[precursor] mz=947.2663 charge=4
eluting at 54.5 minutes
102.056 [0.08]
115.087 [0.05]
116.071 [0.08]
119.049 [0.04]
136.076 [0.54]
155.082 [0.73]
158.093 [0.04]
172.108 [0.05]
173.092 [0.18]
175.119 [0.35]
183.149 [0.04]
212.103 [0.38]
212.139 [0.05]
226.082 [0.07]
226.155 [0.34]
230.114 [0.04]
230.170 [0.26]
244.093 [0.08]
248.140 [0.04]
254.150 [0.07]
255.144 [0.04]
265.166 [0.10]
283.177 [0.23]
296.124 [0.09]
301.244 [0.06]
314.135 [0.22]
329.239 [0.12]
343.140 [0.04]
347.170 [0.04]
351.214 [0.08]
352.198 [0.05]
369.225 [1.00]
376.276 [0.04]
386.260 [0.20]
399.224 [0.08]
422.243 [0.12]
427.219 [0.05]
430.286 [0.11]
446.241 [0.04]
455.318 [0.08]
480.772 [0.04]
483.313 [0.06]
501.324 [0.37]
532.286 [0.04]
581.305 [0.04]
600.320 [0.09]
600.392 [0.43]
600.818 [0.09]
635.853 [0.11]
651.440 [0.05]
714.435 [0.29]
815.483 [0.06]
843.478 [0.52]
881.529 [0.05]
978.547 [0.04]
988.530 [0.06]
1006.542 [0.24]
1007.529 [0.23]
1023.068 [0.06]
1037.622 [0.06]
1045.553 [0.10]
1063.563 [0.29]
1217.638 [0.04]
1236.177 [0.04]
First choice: [+229.1629]-VTAVNEYGPGVPTDIPK[+229.1629]PVLASDPLSEPDPPR 0.90
Chemical formula: C165[13C]8H275N39[15N]2O53
Calculated monoisotopic mass: 3785.0293 Da
Intensity explained: 76%
Bonds covered: 12 of 31
Protein match: Titin (Ttn, A2ASS6)
Location: 20561-20592
Annotation:
102.056 [0.08] (Imm-E)
115.087 [0.05] (?)
116.071 [0.08] (?)
119.049 [0.04] (?)
136.076 [0.54] (Imm-Y)
155.082 [0.73] (int(GP))
158.093 [0.04] (y1-NH3)
172.108 [0.05] (?)
173.092 [0.18] (int(TA))
175.119 [0.35] (y1)
183.149 [0.04] (?)
212.103 [0.38] (int(GPG))
212.139 [0.05] (?)
226.082 [0.07] (int(NE-H2O))
226.155 [0.34] (?)
230.114 [0.04] (?)
230.170 [0.26] (intact tag)
244.093 [0.08] (int(NE))
248.140 [0.04] (?)
254.150 [0.07] (int(PGV))
255.144 [0.04] (y2-NH3)
265.166 [0.10] (?)
283.177 [0.23] (?)
296.124 [0.09] (int(PTD-H2O))
301.244 [0.06] (a1)
314.135 [0.22] (int(PTD))
329.239 [0.12] (b1)
343.140 [0.04] (?)
347.170 [0.04] (?)
351.214 [0.08] (y3-H2O)
352.198 [0.05] (y3-NH3)
369.225 [1.00] (y3)
376.276 [0.04] (?)
386.260 [0.20] (?)
399.224 [0.08] (?)
422.243 [0.12] (?)
427.219 [0.05] (int(PTDI))
430.286 [0.11] (b2)
446.241 [0.04] (?)
455.318 [0.08] (int(PK[+229.1629]))
480.772 [0.04] (?)
483.313 [0.06] (b3-H2O)
501.324 [0.37] (b3)
532.286 [0.04] (?)
581.305 [0.04] (y5)
600.320 [0.09] (?)
600.392 [0.43] (b4)
600.818 [0.09] (?)
635.853 [0.11] (?)
651.440 [0.05] (int(PK[+229.1629]PV))
714.435 [0.29] (b5)
815.483 [0.06] (a6)
843.478 [0.52] (b6)
881.529 [0.05] (int(PTDIPK[+229.1629]))
978.547 [0.04] (a7)
988.530 [0.06] (b7-H2O)
1006.542 [0.24] (b7)
1007.529 [0.23] (?)
1023.068 [0.06] (?)
1037.622 [0.06] (?)
1045.553 [0.10] (b8-H2O)
1063.563 [0.29] (b8)
1217.638 [0.04] (b10)
1236.177 [0.04] (?)

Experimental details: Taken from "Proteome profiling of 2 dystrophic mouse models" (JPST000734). The analysed material came from Mus musculus. Conditions of this sample: strain: C57BL/6 background; material: tibialis anterior muscle; health: mixed: healthy and Duchenne muscular dystrophy models; time: 80 weeks of age; multiplexed genotypes: wild type, mdx, mdx52 (3 mice each); fraction: IEF fraction 22. The enzyme used for digestion was trypsin. The fragmentation method was HCD, and the measurements were made on Q Exactive.